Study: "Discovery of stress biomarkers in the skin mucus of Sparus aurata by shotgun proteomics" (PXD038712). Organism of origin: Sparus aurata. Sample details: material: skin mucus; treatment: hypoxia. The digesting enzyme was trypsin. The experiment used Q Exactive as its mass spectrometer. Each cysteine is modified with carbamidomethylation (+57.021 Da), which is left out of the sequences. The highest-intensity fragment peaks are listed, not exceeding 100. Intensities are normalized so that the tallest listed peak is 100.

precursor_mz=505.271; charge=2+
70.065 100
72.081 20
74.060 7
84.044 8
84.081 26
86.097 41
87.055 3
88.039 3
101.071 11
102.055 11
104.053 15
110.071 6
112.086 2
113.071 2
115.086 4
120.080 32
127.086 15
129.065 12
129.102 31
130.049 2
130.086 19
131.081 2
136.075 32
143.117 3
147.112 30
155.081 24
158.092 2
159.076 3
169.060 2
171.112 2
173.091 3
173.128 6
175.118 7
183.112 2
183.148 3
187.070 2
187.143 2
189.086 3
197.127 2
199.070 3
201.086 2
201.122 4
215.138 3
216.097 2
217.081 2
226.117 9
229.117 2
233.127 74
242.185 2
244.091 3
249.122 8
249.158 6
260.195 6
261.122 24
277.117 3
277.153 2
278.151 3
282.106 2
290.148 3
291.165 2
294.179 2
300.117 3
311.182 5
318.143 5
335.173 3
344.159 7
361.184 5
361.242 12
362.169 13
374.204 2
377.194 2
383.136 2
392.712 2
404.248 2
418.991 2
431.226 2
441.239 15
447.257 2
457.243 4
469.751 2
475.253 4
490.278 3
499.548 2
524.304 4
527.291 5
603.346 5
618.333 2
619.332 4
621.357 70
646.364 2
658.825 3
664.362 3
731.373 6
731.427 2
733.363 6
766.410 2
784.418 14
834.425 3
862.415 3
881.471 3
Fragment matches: 147.11 = y1 +K, 260.20 = y2 +L, 361.24 = y3 +T, 524.30 = y4 +Y, 621.36 = y5 +P, 311.18 = y5^2, 784.42 = y6 +Y, 392.71 = y6^2, 881.47 = y7 +P, 441.24 = y7^2, 469.75 = y8^2 +G, 129.07 = b2 +AG, 226.12 = b3 +P, 129.10 = y1-H2O, 130.09 = y1-NH3, 242.19 = y2-H2O, 603.35 = y5-H2O, 766.41 = y6-H2O, 101.07 = a2, 127.09 = internal GP-CO, 155.08 = internal GP, 187.14 = internal TL-CO, 197.13 = internal TL-H2O, 215.14 = internal TL, 233.13 = internal PY-CO, 261.12 = internal PY, 318.14 = internal GPY, 344.16 = internal PYT-H2O, 362.17 = internal PYT, 475.25 = internal PYTL, 70.07 = immonium P, 74.06 = immonium T, 84.08 = immonium K-NH3, 86.10 = immonium L/I, 136.08 = immonium Y
Candidates, best first:
1) AGPYPYTLK, almost certain
Bond coverage: 8 of 8
Protein: Heterogeneous nuclear ribonucleoprotein L (HNRNPL, A0A671URG9)
Species: Sparus aurata
Precursor neutral mass: 1008.527 Da
Order taken from the database: none